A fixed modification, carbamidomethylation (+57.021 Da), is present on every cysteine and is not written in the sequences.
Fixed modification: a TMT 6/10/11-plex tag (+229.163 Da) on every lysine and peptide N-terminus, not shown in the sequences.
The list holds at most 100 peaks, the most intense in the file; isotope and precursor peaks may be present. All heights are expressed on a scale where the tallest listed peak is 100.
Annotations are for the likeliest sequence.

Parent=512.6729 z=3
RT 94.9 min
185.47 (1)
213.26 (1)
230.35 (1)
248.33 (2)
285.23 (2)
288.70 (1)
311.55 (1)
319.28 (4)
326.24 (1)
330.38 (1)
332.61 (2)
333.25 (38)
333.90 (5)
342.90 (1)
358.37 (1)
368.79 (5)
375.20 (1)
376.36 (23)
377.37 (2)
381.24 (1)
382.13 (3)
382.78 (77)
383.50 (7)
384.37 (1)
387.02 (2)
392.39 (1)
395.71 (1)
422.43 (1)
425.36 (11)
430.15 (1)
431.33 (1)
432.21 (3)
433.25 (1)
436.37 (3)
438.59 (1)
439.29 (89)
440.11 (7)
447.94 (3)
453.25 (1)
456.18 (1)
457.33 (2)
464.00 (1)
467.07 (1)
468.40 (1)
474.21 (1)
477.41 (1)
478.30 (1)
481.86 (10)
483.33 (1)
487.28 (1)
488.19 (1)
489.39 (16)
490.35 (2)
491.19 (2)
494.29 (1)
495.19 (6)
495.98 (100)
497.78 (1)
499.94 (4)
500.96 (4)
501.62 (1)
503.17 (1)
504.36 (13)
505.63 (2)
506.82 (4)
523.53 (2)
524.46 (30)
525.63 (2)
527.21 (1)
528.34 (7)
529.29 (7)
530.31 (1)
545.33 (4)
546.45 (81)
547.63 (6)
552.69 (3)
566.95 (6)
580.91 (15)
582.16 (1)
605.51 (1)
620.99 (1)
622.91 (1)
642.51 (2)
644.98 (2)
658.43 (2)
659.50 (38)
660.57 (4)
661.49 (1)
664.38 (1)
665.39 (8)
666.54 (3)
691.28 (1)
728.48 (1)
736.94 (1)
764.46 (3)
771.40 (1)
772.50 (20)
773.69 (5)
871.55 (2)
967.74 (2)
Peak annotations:
376.36  y1
489.39  y2
546.45  y3
659.50  y4
772.50  y5
436.37  y6++
528.34  b3
665.39  b4
333.25  b4++
764.46  b5
382.78  b5++
495.98  b7++
524.46  b8++
580.91  b9++
439.29  b6++ or b2-H2O
377.37  y1 iso1
490.35  y2 iso1
547.63  y3 iso1
660.57  y4 iso1
666.54  b4 iso1
773.69  y5 iso1
Suggested sequence: QVAHVILGLK
Chance of being right: 99%
Runners-up: nothing close
Modified residues: only the fixed ones
Molecular formula: C66[13C]8H128N16[15N]2O16
Monoisotopic mass: 1534.9965 Da
Bond coverage: 7 of 9
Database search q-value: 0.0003
Protein: DNA helicase (PAPYR_892, A0ABQ8UX00)
Residues: 1408-1417
Residues whose order the peaks leave open: Q1-A3

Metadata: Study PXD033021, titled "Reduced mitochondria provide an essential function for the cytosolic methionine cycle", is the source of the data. The sample analysed here came from Paratrimastix pyriformis. Sample conditions: material: cells; tmt channels: differential centrifugation subcellular fractions (LOPIT). Digestion protease: trypsin. Instrument and fragmentation method: Orbitrap Fusion, CID. Fragment masses are of low resolution, good to about 0.5 m/z.